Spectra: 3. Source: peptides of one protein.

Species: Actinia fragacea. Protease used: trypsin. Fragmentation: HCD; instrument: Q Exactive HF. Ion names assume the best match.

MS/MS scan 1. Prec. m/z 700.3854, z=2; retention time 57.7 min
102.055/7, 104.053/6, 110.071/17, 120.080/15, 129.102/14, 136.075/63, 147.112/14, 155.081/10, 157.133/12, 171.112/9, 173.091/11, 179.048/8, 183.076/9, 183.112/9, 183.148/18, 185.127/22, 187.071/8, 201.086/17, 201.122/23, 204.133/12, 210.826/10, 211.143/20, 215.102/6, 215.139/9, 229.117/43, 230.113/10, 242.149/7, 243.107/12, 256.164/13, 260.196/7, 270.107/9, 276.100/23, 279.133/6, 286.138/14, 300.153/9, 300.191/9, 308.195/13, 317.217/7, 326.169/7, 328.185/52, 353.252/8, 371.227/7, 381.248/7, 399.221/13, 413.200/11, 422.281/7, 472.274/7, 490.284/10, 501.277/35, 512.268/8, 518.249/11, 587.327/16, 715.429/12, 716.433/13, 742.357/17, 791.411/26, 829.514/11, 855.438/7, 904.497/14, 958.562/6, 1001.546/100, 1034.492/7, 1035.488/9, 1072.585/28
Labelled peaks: imm(E) 102.055, y1-H2O 129.102, y1 147.112, a2 201.122, b2 229.117, y2 260.196, internal DVA 286.138, a3 300.191, b3 328.185, y3-H2O 371.227, internal VAPL 381.248, b4 399.221, internal PLSD 413.200, y4-H2O 472.274, y4 490.284, y9^2 501.277, internal PLSDV 512.268, y7 791.411, y8 904.497, y9 1001.546, y10 1072.585
Peptide call: LDVAPLSDVTEIK 99%

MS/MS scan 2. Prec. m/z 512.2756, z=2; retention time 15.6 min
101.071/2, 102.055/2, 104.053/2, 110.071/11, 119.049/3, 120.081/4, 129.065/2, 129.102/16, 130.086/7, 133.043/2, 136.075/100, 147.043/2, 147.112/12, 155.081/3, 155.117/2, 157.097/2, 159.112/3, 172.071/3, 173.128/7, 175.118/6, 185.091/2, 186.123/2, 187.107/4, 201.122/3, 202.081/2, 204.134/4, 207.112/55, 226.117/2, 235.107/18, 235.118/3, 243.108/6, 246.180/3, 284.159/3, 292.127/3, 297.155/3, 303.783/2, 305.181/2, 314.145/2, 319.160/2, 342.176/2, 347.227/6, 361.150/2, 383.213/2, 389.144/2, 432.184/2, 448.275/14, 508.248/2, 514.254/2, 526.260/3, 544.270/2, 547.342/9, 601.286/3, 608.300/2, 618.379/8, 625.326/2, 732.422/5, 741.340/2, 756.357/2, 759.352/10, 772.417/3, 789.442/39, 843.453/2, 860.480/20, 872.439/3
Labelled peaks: internal AG-CO 101.071, internal AG 129.065, y1-H2O 129.102, y1-NH3 130.086, imm(Y) 136.075, y1 147.112, internal GN 172.071, internal VT-CO 173.128, internal VT 201.122, a2 207.112, b2 235.107, internal AGN 243.108, y2 246.180, b3 292.127, internal AGNA 314.145, internal GNAV 342.176, y3 347.227, b4-NH3 389.144, y4 448.275, y5 547.342, y6 618.379, y7 732.422, y8-NH3 772.417, y8 789.442, y9-NH3 843.453, y9 860.480
Peptide call: YAGNAVTTVK 99%

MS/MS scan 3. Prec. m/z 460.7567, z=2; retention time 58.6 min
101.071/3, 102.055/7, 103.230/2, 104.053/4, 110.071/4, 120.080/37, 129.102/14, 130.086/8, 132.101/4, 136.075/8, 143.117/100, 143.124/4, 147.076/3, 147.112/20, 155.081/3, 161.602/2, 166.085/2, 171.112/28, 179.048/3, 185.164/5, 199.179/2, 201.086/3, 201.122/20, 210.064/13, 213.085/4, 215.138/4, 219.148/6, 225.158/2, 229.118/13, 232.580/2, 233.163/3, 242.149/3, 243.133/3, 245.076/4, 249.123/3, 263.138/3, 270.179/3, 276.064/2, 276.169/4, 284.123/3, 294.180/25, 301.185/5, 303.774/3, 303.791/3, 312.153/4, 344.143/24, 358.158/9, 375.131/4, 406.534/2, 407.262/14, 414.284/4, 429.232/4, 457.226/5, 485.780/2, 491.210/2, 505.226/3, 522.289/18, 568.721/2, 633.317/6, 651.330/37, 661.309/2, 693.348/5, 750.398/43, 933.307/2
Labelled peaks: imm(E) 102.055, imm(F) 120.080, y1-H2O 129.102, y1-NH3 130.086, a2 143.117, y1 147.112, b2 171.112, internal VE-CO 201.122, internal VE 229.118, internal ED 245.076, b3 270.179, y2-H2O 276.169, y2 294.180, internal VED 344.143, internal EDL 358.158, y3 407.262, internal LVED 457.226, internal EDLF 505.226, y4 522.289, y5-H2O 633.317, y5 651.330, y6 750.398
Peptide call: GLVEDLFK 99%

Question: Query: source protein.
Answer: Electron transfer flavoprotein subunit alpha (LOC116297087, A0A6P8HXJ6, Actinia tenebrosa).

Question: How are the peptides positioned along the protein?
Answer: LDVAPLSDVTEIK (135-147), YAGNAVTTVK (157-166), GLVEDLFK (323-330).

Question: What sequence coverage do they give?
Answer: 31 out of 339 residues (9%).